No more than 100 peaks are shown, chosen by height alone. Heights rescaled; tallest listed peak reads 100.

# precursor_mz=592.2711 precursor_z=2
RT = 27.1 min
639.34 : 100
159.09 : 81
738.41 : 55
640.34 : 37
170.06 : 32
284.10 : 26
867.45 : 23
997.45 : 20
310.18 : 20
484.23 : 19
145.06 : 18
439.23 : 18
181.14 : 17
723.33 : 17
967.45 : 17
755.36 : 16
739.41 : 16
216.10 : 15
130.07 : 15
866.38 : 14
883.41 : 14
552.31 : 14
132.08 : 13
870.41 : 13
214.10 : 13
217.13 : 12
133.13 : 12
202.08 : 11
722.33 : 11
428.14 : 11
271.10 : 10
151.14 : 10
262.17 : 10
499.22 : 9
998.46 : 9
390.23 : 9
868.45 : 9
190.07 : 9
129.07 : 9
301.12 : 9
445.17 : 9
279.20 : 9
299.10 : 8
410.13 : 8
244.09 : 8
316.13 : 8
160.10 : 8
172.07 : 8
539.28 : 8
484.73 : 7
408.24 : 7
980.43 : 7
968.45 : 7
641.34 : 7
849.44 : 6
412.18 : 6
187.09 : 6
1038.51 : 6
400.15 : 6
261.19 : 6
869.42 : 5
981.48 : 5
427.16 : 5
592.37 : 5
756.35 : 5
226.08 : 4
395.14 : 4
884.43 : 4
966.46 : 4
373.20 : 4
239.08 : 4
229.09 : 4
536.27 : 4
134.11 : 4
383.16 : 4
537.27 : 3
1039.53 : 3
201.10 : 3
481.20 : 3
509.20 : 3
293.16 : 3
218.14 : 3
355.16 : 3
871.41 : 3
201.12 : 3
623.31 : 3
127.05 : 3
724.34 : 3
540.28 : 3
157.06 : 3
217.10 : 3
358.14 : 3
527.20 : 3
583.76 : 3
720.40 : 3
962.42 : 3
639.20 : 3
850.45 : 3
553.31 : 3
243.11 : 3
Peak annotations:
133.13 → y1-H2O
134.11 → y1-NH3
151.14 → y1
159.09 → immonium W
160.10 → immonium W M+1
261.19 → y2-H2O
262.17 → y2-NH3
279.20 → y2
284.10 → b2-NH3
358.14 → int NQD
390.23 → y3-H2O
408.24 → y3
539.28 → y4
540.28 → y4 M+1
583.76 → precursor-NH3^2
755.36 → y6
866.38 → y7-NH3
883.41 → y7
980.43 → y8-NH3
997.45 → y8
998.46 → y8 M+1
Possible peptides:
#1 WNQDTMEQK[+4.0251] [0.99]
PTMs: a SILAC label on K9 | Precursor error: -0.1 ppm | Backbone bonds with an ion: 7 of 8 | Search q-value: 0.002 | Protein: Splicing factor 1 (SF1, Q15637) | Residues: 22-30 | Neutral mass: 1182.528 Da | Residues the ladder does not order: D4-T5

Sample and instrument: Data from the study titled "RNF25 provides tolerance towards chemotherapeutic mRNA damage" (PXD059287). Sampled organism(s): Homo sapiens. Experimental condition: strain: HAP1; material: cells; dose: 5 µM; time: 4 hours; extract: diGly (ubiquitin remnant) peptide enrichment. Peptides were generated by digestion with trypsin. Acquired on Q Exactive Plus with HCD.